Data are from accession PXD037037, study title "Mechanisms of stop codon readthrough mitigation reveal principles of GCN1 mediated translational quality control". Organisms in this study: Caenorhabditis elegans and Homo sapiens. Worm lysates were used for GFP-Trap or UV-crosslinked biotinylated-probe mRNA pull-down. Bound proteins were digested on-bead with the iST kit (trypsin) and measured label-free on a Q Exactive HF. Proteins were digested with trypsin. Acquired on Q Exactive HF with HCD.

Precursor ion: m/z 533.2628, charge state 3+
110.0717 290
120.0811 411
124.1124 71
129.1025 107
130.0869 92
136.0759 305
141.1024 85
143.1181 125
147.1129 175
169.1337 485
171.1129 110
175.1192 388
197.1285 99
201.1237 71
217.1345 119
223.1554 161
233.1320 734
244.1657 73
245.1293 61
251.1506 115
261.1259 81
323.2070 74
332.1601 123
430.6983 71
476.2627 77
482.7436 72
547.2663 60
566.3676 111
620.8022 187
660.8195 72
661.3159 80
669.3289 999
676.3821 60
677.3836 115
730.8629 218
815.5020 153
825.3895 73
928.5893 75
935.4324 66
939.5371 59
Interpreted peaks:
ion	m/z
y10++	669.33
a2	233.13
F immonium	120.08
y1	175.12
y9++	620.80
internal PF-CO	217.13
b2-CH4SO	197.13
b2	261.13
y5	661.32
y7++	482.74
y10-NH3++	660.82
internal PF	245.13
y8++	547.27
Candidates:
* M(ox)LPFERFEEVER	99%
Chemical formula: C71H108N18O22S | Calculated mass: 1596.7606 Da | Taxon: Caenorhabditis elegans | Observed mass: 1596.767 Da | Order not fixed by the main ion series: M1-L2, R6-F7, E8-E11